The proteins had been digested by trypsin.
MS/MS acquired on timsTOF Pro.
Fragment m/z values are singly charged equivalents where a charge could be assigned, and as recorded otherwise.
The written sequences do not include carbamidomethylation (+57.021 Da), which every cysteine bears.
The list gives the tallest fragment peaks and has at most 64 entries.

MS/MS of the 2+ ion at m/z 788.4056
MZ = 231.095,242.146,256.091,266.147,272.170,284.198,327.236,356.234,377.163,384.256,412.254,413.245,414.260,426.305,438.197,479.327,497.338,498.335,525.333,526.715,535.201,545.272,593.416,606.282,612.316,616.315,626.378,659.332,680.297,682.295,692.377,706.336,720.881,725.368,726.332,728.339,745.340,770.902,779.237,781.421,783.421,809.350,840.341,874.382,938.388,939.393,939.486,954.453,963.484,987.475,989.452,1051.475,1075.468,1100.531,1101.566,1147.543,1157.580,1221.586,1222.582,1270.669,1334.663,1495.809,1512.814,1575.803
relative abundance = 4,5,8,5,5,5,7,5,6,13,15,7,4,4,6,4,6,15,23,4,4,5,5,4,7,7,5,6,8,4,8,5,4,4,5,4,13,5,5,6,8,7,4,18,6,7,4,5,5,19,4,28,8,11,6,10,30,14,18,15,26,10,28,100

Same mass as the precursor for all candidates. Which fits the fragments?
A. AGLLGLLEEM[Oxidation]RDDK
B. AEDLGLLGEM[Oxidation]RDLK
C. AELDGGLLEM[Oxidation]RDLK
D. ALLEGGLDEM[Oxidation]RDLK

Select A (AGLLGLLEEM[Oxidation]RDDK). Matched b and y ion counts: 10 for A, 0 for B, 0 for C and 0 for D.

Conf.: confident
Annotated peaks:
- p, 1575.803
- y10-CH4SO, 1157.580
- y8, 1051.475
- y11, 1334.663
- b6, 525.333
- y8-CH4SO, 987.475
- y10 isotope, 1222.582
- y7-CH4SO, 874.382
- b5, 412.254
- y11-CH4SO, 1270.669
- y10, 1221.586
- a5, 384.256
- y6-CH4SO, 745.340
- y9-NH3, 1147.543
- y5, 680.297
- y6, 809.350
- y7, 938.388
- y11-NH3++, 659.332
- y3, 377.163
- int GLL, 284.198
- b3, 242.146
- b13-H2O++, 706.336